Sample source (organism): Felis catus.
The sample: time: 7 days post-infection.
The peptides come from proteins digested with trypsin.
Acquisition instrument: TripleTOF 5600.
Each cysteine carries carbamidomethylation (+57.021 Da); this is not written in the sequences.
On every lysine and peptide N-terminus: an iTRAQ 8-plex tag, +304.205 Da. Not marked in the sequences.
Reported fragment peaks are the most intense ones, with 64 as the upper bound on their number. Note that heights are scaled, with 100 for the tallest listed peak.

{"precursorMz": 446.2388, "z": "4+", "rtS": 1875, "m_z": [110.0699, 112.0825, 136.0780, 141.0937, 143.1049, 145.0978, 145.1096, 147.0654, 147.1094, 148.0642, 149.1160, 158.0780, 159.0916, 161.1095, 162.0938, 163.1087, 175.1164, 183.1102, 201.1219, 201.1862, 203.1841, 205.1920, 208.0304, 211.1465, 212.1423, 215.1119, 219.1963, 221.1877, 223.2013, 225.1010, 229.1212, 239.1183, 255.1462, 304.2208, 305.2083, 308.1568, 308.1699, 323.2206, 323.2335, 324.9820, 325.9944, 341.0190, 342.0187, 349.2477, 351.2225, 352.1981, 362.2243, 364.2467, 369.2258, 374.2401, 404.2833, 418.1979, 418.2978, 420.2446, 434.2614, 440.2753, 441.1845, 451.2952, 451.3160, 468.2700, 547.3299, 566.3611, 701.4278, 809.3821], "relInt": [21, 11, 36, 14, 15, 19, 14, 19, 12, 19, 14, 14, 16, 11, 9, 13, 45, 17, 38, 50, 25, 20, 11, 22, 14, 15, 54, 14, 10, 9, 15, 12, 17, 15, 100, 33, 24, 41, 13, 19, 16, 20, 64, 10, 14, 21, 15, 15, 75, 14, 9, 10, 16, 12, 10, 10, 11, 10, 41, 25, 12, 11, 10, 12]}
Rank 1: IEVDLVTHSDPPR (0.40)
Fragment matches: immonium H = 110.07; y1 = 175.12; y2-NH3 = 255.15; cleaved tag = 305.21; y3-NH3 = 352.20; y3 = 369.23; b1 = 418.30; b2 = 547.33; y7 = 809.38